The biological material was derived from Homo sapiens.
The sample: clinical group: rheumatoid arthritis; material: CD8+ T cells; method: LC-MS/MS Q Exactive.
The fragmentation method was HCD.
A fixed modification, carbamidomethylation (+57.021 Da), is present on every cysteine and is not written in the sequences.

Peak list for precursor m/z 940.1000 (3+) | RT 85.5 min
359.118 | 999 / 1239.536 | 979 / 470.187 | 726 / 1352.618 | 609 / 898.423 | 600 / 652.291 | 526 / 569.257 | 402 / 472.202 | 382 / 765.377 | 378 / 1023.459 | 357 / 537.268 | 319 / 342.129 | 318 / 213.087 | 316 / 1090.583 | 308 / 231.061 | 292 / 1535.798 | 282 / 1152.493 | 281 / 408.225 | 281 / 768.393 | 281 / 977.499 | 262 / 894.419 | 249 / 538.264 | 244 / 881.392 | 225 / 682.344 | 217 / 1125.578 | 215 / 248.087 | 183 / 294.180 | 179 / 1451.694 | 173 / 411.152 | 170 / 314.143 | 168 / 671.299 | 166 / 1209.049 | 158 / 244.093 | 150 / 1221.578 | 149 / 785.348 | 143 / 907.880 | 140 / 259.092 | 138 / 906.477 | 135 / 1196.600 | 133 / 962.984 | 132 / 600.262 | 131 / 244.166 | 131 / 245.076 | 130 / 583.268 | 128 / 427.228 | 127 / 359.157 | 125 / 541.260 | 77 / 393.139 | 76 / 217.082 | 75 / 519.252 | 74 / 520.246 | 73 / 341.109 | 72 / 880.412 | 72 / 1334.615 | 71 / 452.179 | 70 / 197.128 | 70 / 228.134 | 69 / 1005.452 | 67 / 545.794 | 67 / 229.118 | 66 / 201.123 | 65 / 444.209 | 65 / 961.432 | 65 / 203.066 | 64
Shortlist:
1. DDQIQANLPDEQVLSEEEIDENFK	99%
PTMs: none
Error: -1.7 ppm
Share of listed intensity explained: 76%
Bond coverage: 18 of 23
Protein: Calpain-1 catalytic subunit (CAPN1, P07384)
Residues: 525-548
Taxon: Homo sapiens
Observed mass: 2817.278 Da
Residues the ladder does not order: P9-E11, L14-S15, F23-K24
Fragment annotation:
- y2, 294.18
- y3, 408.23
- y4, 537.27
- y5, 652.29
- y6, 765.38
- y7, 894.42
- y8, 1023.46
- y9, 1152.49
- y11, 1352.62
- y12, 1451.69
- b2, 231.06
- b3, 359.12
- b4, 472.20
- b5, 600.26
- b6, 671.30
- b7, 785.35
- b8, 898.42
- b11, 1239.54
- y4-H2O, 519.25
- y8-H2O, 1005.45
- y11-H2O, 1334.62
- y21-H2O++, 1221.58
- b3-H2O, 341.11
- b8-H2O, 880.41
- b8-NH3, 881.39
- a2, 203.07
- a4, 444.21
- internal LS, 201.12
- internal PD, 213.09
- internal SE, 217.08
- internal NL, 228.13
- internal ID, 229.12
- internal DQ, 244.09
- internal DE, 245.08
- internal EE, 259.09
- internal QAN, 314.14
- internal PDE, 342.13
- internal IQAN, 427.23
- internal PDEQ, 470.19
- internal PDEQV, 569.26
- internal PDEQVL, 682.34